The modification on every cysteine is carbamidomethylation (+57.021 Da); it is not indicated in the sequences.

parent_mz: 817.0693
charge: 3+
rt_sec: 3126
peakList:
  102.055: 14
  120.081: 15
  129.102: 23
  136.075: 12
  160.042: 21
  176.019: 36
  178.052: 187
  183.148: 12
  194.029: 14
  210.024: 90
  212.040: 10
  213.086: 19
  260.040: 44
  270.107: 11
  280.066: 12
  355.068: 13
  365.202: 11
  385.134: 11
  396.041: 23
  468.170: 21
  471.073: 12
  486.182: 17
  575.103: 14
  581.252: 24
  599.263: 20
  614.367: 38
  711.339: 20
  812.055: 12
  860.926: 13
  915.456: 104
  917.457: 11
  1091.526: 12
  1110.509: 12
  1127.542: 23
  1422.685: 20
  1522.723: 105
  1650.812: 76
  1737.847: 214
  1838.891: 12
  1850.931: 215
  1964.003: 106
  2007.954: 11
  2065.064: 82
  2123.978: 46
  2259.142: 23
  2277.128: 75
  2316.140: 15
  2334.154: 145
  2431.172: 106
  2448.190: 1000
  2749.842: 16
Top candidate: DGPDTLLSKTFFPDGEDRPVRS (confident)
Modified residues: none
Cleavages seen: 14 of 21
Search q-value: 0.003
Protein match: Peptide YY (PYY, P10082)
Protein positions: 68-89
Taxon: Homo sapiens
Observed mass: 2448.186 Da
Order not fixed by the main ion series: P13-D14, G15-E16, R18-S22
Identified fragments: 102.055: immonium E, 120.081: immonium F, 213.086: internal-PD, 270.107: b3, 365.202: y6++, 385.134: b4, 468.170: b5-H2O, 486.182: b5, 581.252: b6-H2O, 599.263: b6, 614.367: y5, 711.339: y12++, 860.926: y15-NH3++, 915.456: y8, 917.457: y16-NH3++, 1110.509: y10-NH3, 1127.542: y10, 1522.723: y13, 1650.812: y14, 1737.847: y15, 1850.931: y16, 1964.003: y17, 2065.064: y18, 2259.142: y20-H2O, 2277.128: y20, 2316.140: y21-H2O, 2334.154: y21

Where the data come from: The sample analysed here came from Homo sapiens. Sample conditions: strain: hGLU-Venus ileal organoid line; material: FACS-sorted cells from ileal organoids; genotype: Venus knock-in at proglucagon locus; extract: peptide extract (acetonitrile precipitation, SPE, reduced and alkylated). The peptides under study were measured in the absence of a protease digestion step. The mass spectrometer used for acquisition was Q Exactive.